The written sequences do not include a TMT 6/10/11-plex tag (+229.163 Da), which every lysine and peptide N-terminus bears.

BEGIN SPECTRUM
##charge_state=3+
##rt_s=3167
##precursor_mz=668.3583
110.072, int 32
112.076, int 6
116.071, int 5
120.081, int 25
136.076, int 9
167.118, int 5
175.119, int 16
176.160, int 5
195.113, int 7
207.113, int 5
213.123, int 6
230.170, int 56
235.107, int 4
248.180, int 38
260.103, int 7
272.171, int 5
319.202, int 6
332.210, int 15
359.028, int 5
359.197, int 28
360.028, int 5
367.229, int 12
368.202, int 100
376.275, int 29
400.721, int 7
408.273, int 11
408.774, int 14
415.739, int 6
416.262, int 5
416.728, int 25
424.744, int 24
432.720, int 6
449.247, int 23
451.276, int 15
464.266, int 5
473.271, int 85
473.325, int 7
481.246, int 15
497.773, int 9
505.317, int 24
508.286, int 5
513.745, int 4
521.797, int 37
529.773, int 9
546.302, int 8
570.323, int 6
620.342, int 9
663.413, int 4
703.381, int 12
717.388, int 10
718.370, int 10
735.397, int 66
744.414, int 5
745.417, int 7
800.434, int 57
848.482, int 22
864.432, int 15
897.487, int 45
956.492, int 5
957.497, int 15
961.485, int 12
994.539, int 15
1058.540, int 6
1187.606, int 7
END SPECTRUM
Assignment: RSFDIPPPPM[Oxidation]DEK
Confidence: 0.99
Chemical formula: C84[13C]8H145N19[15N]2O26S
Monoisotopic mass: 2002.0599 Da
Precursor mass error: -3.4 ppm
Share of listed intensity explained: 72%
Backbone bonds with an ion: 8 of 12
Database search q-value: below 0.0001
Source protein: Phosphoglycerate mutase (PGAM2, A0A9L0TKB5)
Residues: 117-129
Protein's organism: Equus caballus
Order not fixed by the main ion series: R1-D4, P9-M10
What each peak is: y1 at 376.275, y2 at 505.317, y3 at 620.342, y5 at 864.432, y5²⁺ at 432.720, y6 at 961.485, y6²⁺ at 481.246, y7 at 1058.540, y7²⁺ at 529.773, b4 at 735.397, b4²⁺ at 368.202, b5 at 848.482, b5²⁺ at 424.744, b6²⁺ at 473.271, b7²⁺ at 521.797, b8²⁺ at 570.323, y4-CH4SO at 703.381, y5-CH4SO at 800.434, y5-CH4SO²⁺ at 400.721, y6-CH4SO at 897.487, y6-CH4SO²⁺ at 449.247, y7-CH4SO at 994.539, y7-CH4SO²⁺ at 497.773, b4-H2O at 717.388, b4-NH3 at 718.370, b4-H2O²⁺ at 359.197, b5-H2O²⁺ at 415.739, b6-H2O²⁺ at 464.266, internal-PP-CO at 167.118, internal-PP at 195.113, internal-SF-CO at 207.113, internal-SF at 235.107, F immonium at 120.081, tag ion at 230.170

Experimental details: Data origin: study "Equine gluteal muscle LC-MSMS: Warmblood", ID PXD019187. Species of origin: Equus caballus. Recorded for this sample: strain: Warmblood; material: gluteus medius muscle; mixed groups: myofibrillar myopathy and control horses in one TMT10 set; extract: RIPA buffer protein extract, tryptic peptides. Enzymatic digestion was performed using trypsin. The mass spectrometer used for acquisition was Q Exactive HF.